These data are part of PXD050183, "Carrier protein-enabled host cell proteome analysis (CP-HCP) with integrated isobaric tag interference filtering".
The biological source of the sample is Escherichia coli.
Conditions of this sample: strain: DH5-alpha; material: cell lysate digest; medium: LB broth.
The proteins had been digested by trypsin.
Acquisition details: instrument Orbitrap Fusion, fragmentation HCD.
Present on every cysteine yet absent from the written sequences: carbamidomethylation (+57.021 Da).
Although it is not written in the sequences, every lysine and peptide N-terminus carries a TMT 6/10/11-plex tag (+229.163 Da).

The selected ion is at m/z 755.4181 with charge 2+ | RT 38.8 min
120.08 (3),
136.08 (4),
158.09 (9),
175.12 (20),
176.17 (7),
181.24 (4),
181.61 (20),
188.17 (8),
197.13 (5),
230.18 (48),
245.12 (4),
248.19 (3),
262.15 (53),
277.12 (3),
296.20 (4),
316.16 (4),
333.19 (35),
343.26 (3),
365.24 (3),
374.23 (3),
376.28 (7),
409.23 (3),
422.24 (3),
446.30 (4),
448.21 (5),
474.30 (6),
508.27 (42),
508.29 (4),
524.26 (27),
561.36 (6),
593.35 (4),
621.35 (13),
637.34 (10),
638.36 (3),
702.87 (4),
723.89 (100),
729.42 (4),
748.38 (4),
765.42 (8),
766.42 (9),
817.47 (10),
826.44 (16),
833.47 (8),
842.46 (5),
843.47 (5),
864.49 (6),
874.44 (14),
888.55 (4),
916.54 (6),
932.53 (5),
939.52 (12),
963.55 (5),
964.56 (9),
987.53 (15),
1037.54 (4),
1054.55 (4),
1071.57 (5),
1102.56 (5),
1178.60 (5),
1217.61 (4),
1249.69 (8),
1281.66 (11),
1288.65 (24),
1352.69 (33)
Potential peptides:
1. PFYQVVVADSR (strong)
Mods: only the fixed ones; Error: +1.7 ppm; Share of listed intensity explained: 19%; Measured neutral mass: 1508.822 Da; Order not fixed by the main ion series: P1-F2, A8-D9
Peak labels:
120.08 → immonium F
136.08 → immonium Y
158.09 → y1-NH3
175.12 → y1
245.12 → y2-NH3
262.15 → y2
446.30 → a2
448.21 → y4
474.30 → b2
637.34 → b3
748.38 → b4-NH3
765.42 → b4
864.49 → b5
963.55 → b6